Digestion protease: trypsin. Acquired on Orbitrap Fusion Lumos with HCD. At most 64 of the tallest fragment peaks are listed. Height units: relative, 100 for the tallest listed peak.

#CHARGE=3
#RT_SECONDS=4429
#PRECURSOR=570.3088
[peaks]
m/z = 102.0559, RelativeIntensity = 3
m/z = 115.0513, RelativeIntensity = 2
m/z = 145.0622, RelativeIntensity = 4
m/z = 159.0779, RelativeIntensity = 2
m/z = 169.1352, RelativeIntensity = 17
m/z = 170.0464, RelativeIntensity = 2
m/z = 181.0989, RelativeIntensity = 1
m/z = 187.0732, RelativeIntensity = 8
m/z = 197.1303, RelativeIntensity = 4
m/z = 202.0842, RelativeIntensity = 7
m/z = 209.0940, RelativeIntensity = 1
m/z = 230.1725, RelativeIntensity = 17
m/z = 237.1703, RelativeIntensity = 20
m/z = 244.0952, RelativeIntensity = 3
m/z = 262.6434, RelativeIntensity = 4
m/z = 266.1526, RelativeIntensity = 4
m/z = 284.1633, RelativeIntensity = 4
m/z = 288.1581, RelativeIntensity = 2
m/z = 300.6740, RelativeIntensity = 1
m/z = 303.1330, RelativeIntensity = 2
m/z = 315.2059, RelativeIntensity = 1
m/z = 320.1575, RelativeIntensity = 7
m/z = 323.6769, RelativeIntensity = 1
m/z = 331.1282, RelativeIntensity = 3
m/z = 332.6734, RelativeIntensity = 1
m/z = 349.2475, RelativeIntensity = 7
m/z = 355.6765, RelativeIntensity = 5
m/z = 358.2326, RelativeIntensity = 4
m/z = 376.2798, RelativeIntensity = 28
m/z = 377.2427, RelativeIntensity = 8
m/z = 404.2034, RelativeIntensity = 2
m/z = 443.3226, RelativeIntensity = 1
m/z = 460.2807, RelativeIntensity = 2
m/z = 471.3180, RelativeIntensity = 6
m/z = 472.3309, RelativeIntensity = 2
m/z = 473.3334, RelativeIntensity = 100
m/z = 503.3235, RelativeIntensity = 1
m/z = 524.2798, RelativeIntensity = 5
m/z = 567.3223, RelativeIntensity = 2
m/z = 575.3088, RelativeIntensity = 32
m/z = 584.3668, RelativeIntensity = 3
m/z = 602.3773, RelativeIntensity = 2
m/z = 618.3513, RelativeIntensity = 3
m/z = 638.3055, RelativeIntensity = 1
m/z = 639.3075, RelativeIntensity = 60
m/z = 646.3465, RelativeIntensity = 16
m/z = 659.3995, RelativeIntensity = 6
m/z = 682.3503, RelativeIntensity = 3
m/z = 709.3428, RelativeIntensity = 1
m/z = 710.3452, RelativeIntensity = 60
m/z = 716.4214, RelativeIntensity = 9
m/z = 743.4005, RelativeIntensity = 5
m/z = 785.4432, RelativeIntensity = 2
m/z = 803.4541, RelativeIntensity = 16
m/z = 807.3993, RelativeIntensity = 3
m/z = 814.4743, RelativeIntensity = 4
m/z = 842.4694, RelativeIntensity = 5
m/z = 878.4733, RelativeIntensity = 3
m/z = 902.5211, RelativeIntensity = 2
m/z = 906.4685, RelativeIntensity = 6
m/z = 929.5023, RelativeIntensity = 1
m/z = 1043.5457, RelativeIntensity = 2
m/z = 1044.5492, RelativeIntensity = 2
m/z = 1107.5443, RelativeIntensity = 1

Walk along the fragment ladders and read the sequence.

A neutral mass of 1707.905 Da follows from the precursor at m/z 570.3088 with charge 3+.

The y-ion series, read from the C-terminus, with a start of 19.018 (water plus a proton):
y1 376.2798: +357.2620 = K(+229.16)
y2 473.3334: +97.0536 = P
y3 602.3773: +129.0439 = E
y4 659.3995: +57.0222 = G
y5 716.4214: +57.0219 = G
y6 803.4541: +87.0327 = S
y7 902.5211: +99.0670 = V
Interval from the last y ion to the full peptide (MH+): 806.39 = a gap, not read here

b ladder, read from the N-terminal end, beginning with a proton (1.007):
b1 377.2427: +376.2354 = F with the terminal +229.16
b2 524.2798: +147.0371 = M(+15.99)
b3 639.3075: +115.0277 = D
b4 710.3452: +71.0377 = A
b5 807.3993: +97.0541 = P
b6 906.4685: +99.0692 = V
b? 1107.5443: +201.0758 = a gap that could be N + S
Last b -> MH+ - H2O (whole peptide): 583.36 = a gap, not read here

The match is the peptide [TMT6plex]-FM[Oxidation]DAPVSGGEPK[TMT6plex]. Its calculated mass is 1707.891 Da.

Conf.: very strong
Assigned peaks: 102.0559 -> imm. E | 115.0513 -> int(GG) | 145.0622 -> int(SG) | 159.0779 -> int(DA-CO) | 169.1352 -> int(PV-CO) | 187.0732 -> int(DA) | 197.1303 -> int(PV) | 202.0842 -> int(SGG) | 230.1725 -> intact tag | 237.1703 -> y2++ | 244.0952 -> int(GGE) | 266.1526 -> int(PVS-H2O) | 284.1633 -> int(PVS) | 331.1282 -> int(SGGE) | 349.2475 -> a1 | 376.2798 -> y1 | 377.2427 -> b1 | 460.2807 -> b2-CH4SO | 473.3334 -> y2 | 524.2798 -> b2 | 575.3088 -> b3-CH4SO | 584.3668 -> y3-H2O | 602.3773 -> y3 | 639.3075 -> b3 | 646.3465 -> b4-CH4SO | 659.3995 -> y4 | 682.3503 -> a4 | 710.3452 -> b4 | 716.4214 -> y5 | 743.4005 -> b5-CH4SO | 785.4432 -> y6-H2O | 803.4541 -> y6 | 807.3993 -> b5 | 842.4694 -> b6-CH4SO | 878.4733 -> a6 | 902.5211 -> y7 | 906.4685 -> b6 | 929.5023 -> b7-CH4SO | 1043.5457 -> b9-CH4SO | 1044.5492 -> b9-CH4SO isotope | 1107.5443 -> b9